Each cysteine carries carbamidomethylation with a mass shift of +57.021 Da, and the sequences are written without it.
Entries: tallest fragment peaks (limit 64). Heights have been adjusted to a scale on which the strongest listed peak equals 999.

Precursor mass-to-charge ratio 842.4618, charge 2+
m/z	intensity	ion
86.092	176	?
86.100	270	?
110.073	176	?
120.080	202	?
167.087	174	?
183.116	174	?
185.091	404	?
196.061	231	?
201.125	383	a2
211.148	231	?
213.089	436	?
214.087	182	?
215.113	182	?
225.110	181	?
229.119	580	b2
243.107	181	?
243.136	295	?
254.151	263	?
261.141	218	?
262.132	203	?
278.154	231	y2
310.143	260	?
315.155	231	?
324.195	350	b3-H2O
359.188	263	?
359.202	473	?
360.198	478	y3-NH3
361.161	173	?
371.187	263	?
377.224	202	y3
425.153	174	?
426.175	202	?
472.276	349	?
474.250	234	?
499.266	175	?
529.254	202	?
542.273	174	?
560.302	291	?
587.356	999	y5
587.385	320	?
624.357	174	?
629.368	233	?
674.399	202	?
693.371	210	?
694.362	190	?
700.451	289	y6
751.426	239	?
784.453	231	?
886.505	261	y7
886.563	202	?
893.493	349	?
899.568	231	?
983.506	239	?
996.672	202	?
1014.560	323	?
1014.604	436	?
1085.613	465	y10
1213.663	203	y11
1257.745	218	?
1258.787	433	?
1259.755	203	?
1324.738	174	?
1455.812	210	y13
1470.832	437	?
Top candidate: EVLEQAGAWIPLVMK
Match probability: 0.99
PTMs: none
Chemical formula: C78H126N18O21S
Monoisotopic mass: 1682.9066 Da
Backbone bonds with an ion: 8 of 14
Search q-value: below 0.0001
Source protein: Secreted frizzled-related protein 2 (SFRP2, Q96HF1)
Protein positions: 71-85
Species: Homo sapiens
Order not fixed by the main ion series: E1-V2, L3-E4, A6-A8, P11-L12, M14-K15

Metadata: Sample: Homo sapiens. Sample conditions: material: induced pluripotent stem cells; strain: 32R1-P32. The protease used was trypsin. MS instrument: TripleTOF 5600.